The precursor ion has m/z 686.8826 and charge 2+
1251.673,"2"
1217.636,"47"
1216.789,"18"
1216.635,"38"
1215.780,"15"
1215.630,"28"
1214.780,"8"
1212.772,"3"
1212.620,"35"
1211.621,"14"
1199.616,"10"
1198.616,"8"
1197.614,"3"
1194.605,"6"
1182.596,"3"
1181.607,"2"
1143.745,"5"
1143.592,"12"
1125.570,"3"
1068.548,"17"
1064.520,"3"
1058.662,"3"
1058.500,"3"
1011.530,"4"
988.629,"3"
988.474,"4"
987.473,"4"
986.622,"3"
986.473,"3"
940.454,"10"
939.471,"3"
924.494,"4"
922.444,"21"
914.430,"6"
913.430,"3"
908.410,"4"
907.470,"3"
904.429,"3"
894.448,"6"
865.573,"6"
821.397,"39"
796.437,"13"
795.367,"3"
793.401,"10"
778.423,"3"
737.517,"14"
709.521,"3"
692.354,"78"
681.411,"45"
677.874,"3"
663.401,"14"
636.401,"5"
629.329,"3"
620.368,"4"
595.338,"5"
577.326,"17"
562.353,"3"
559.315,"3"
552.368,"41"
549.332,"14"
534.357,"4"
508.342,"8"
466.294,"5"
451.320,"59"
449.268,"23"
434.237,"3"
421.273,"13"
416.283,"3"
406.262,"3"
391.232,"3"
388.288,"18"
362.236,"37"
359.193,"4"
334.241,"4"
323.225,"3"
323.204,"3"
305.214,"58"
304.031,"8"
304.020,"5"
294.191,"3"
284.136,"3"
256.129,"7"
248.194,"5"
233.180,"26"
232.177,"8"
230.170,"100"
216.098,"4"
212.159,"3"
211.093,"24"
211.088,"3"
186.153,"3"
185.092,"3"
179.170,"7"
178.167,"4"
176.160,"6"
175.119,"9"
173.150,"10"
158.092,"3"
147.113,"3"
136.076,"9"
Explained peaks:
m/z 451.320: y1
m/z 552.368: y2
m/z 681.411: y3
m/z 796.437: y4
m/z 924.494: y5
m/z 1011.530: y6
m/z 362.236: b1
m/z 449.268: b2
m/z 577.326: b3
m/z 692.354: b4
m/z 821.397: b5
m/z 922.444: b6
m/z 534.357: y2-H2O
m/z 663.401: y3-H2O
m/z 778.423: y4-H2O
m/z 907.470: y5-NH3
m/z 559.315: b3-H2O
m/z 904.429: b6-H2O
m/z 334.241: a1
m/z 421.273: a2
m/z 549.332: a3
m/z 793.401: a5
m/z 894.448: a6
m/z 677.874: p-H2O++
m/z 305.214: whole tag
Proposed peptide: (+304.21)-GSQDETK(+304.21)
Posterior probability: 99%
Mods: a TMTpro tag on the N-terminus and a TMTpro tag on K7; Calculated monoisotopic mass: 1371.7491 Da; From protein: Long-chain fatty acid transport protein 5 (Slc27a5, Q9ES38); Location: 510-516; Organism: Rattus norvegicus

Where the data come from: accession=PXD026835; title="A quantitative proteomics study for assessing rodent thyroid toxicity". The biological material was derived from Rattus norvegicus. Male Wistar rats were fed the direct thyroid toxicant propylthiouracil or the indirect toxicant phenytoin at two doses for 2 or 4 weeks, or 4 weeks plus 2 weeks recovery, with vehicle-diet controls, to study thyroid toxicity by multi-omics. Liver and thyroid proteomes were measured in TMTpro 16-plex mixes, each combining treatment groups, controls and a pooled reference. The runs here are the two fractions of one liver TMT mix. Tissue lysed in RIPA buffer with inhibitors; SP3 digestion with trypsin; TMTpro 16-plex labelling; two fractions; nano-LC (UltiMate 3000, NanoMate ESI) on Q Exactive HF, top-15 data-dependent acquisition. Conditions of this sample: strain: Wistar (RjHan:WI), male; material: liver; fraction: 1. Protease for the digest: trypsin. Which instrument and fragmentation? Q Exactive HF and HCD.